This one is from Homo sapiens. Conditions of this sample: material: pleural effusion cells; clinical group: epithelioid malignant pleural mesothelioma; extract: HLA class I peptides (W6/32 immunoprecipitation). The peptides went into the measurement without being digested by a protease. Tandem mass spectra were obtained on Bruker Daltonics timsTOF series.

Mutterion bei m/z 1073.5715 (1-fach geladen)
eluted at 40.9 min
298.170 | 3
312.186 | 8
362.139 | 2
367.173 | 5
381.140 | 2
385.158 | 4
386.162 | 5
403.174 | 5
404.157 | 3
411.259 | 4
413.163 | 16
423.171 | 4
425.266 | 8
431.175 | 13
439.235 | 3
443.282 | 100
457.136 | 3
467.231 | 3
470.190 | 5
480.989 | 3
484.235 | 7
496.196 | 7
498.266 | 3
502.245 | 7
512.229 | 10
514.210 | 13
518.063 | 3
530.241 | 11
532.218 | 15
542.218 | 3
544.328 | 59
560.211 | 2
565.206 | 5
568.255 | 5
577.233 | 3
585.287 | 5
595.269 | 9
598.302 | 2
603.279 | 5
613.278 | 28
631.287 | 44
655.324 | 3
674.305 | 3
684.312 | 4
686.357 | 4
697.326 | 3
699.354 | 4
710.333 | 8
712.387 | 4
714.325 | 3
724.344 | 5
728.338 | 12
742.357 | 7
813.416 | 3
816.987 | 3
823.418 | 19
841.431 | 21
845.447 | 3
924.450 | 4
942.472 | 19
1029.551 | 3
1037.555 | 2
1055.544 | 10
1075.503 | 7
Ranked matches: {"VEDSVTPITL": 0.99}
Mods: none
Calculated mass: 1072.5652 Da
Precursor mass error: -0.9 ppm
Explained intensity: 62%
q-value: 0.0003
From protein: Integrin alpha-X (ITGAX, P20702)
Precursor neutral mass: 1072.564 Da
Order taken from the database: V1-E2, D3-S4, I8-T9
Peaks accounted for: 443.282 = y4; 544.328 = y5; 845.447 = y8; 431.175 = b4; 530.241 = b5; 631.287 = b6; 728.338 = b7; 942.472 = b9; 425.266 = y4-H2O; 512.229 = b5-H2O; 613.278 = b6-H2O; 710.333 = b7-H2O; 823.418 = b8-H2O; 924.450 = b9-H2O; 403.174 = a4; 502.245 = a5; 1055.544 = parent-H2O; 298.170 = internal VTP; 312.186 = internal TPI; 411.259 = internal VTPI